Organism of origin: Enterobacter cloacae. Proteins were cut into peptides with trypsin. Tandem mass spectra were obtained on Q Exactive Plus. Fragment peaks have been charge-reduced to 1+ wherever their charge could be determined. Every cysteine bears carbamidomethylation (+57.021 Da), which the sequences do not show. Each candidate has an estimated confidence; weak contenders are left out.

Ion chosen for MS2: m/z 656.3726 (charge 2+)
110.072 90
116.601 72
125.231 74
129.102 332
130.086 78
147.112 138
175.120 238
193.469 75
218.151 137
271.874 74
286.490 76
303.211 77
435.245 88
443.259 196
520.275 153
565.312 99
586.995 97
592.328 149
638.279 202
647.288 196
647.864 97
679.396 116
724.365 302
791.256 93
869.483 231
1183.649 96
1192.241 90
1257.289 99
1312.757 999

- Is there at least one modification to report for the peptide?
  No.

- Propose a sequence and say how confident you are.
  KGSGIHVISSQAK [0.99]

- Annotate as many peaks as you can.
  129.102 -> y1-H2O, 869.483 -> y8, 443.259 -> b5, 520.275 -> y5, 592.328 -> y12^2+, 147.112 -> y1, 218.151 -> y2, 679.396 -> b7, 647.864 -> precursor-NH3^2+, 1183.649 -> y12, 110.072 -> immonium H, 435.245 -> y8^2+, 130.086 -> y1-NH3

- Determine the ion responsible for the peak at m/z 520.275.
  For m/z 520.275, the assignment is y5: the last 5 residues (SSQAK), charge 1+.

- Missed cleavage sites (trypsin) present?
  Yes, 1: after K1.

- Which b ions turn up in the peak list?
  b5 and b7.